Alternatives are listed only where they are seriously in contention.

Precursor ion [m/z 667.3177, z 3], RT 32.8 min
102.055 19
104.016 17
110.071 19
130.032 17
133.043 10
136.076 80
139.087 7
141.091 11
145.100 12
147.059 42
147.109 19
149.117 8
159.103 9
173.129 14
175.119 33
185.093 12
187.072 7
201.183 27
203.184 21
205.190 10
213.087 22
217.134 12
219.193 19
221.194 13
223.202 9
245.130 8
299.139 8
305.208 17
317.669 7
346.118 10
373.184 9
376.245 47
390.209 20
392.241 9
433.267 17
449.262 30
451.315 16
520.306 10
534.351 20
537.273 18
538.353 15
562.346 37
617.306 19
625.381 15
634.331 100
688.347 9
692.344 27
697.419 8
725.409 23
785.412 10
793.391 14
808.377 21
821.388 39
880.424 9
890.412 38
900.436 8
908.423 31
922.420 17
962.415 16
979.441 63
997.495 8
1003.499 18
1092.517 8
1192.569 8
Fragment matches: {"E immonium": 102.055, "y1": 175.119, "internal GE": 187.072, "internal PF-CO": 217.134, "internal PF": 245.130, "y5++": 317.669, "internal GNC(pam)": 346.118, "y3-NH3": 373.184, "b1": 376.245, "y3": 390.209, "b2": 433.267, "b3": 520.306, "y4": 537.273, "y5-NH3": 617.306, "y5": 634.331, "b5": 692.344, "y6": 808.377, "b6": 821.388, "a7": 880.424, "b7-H2O": 890.412, "b7": 908.423, "y7": 922.420, "y8-NH3": 962.415, "y8": 979.441, "b8-H2O": 1003.499, "y9": 1092.517, "b10": 1192.569}
Interpretation: (itraq8)-AGSDGESIGNC(pam)PFSQR, probability 90%
Mods: an iTRAQ 8-plex tag on the N-terminus and propionamide on C11 | Chemical formula: C75[13C]7H130N25[15N]O30S | Intensity explained: 49% | Cleavages seen: 13 of 15 | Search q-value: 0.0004 | Stretches of unproven order: D4-G5, S14-Q15

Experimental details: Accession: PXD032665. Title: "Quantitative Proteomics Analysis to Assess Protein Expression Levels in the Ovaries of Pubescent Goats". Sample origin: Capra hircus. Enzyme: trypsin. The mass spectrometer used for acquisition was Q Exactive HF.